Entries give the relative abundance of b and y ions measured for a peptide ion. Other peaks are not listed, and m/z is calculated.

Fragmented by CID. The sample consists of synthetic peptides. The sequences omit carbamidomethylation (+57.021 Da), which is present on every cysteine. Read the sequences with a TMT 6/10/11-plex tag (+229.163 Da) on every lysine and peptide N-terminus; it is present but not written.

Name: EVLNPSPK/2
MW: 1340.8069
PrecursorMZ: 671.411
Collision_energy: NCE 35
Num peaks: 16
359.2128 360 b1
376.2757 400 y1
386.2318 60 y5²⁺
442.7738 220 y6²⁺
458.2812 519 b2
473.3285 919 y2
492.3080 60 y7²⁺
560.3605 240 y3
571.3653 799 b3
685.4082 999 b4
771.4562 500 y5
782.4610 140 b5
869.4930 400 b6
884.5403 420 y6
966.5458 100 b7
983.6087 160 y7

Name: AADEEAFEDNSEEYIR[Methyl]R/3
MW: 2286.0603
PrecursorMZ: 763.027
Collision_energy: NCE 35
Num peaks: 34
301.2073 40 b1
311.1952 120 y4²⁺
345.2357 10 y2
372.2444 30 b2
375.7165 120 y5²⁺
440.2378 10 y6²⁺
458.3198 10 y3
483.7538 30 y7²⁺
487.2714 290 b3
540.7753 999 y8²⁺
598.2888 250 y9²⁺
616.3140 130 b4
621.3831 30 y4
662.8101 20 y10²⁺
736.3442 70 y11²⁺
745.3566 370 b5
750.4257 40 y5
771.8628 70 y12²⁺
816.3937 420 b6
836.3841 90 y13²⁺
879.4683 20 y6
900.9054 360 y14²⁺
958.4189 40 y15²⁺
963.4621 180 b7
966.5003 10 y7
993.9374 120 y16²⁺
1056.9816 410 b16²⁺
1080.5432 40 y8
1092.5046 160 b8
1207.5316 360 b9
1321.5746 20 b10
1324.6128 10 y10
1537.6492 20 b12
1666.6918 30 b13

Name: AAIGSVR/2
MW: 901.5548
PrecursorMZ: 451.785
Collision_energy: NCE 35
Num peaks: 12
175.1190 629 y1
274.1874 70 y2
301.2073 300 b1
361.2194 30 y3
372.2444 370 b2
418.2408 190 y4
485.3285 390 b3
531.3250 190 y5
542.3500 350 b4
602.3621 430 y6
629.3820 999 b5
728.4504 480 b6

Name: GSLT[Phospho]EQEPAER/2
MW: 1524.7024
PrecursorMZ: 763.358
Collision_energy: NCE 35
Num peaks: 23
287.1917 30 b1
301.1506 30 y5²⁺
304.1616 30 y2
374.2237 50 b2
375.1987 10 y3
429.7012 10 y7²⁺
472.2514 999 y4
487.3078 130 b3
576.7502 20 y9²⁺
601.2940 180 y5
620.2663 100 y10²⁺
668.3218 70 b4
729.3526 470 y6
797.3644 70 b5
858.3952 809 y7
925.4230 180 b6
1039.4092 40 y8
1054.4656 569 b7
1151.5183 20 b8
1152.4933 10 y9
1222.5554 30 b9
1239.5253 20 y10
1351.5980 100 b10

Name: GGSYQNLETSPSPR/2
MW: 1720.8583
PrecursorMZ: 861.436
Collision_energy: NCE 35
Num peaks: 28
272.1717 49 y2
287.1917 74 b1
344.2131 86 b2
431.2452 222 b3
456.2565 222 y4
543.2885 222 y5
564.7858 25 y10²⁺
594.3085 271 b4
644.3362 999 y6
646.3175 259 y11²⁺
689.8335 12 y12²⁺
718.3442 12 y13²⁺
722.3671 358 b5
773.3788 284 y7
836.4100 321 b6
886.4629 123 y8
949.4941 296 b7
1000.5058 185 y9
1078.5366 641 b8
1128.5643 74 y10
1179.5844 148 b9
1266.6163 148 b10
1291.6277 62 y11
1363.6691 12 b11
1378.6598 25 y12
1435.6812 37 y13
1450.7012 62 b12
1547.7539 62 b13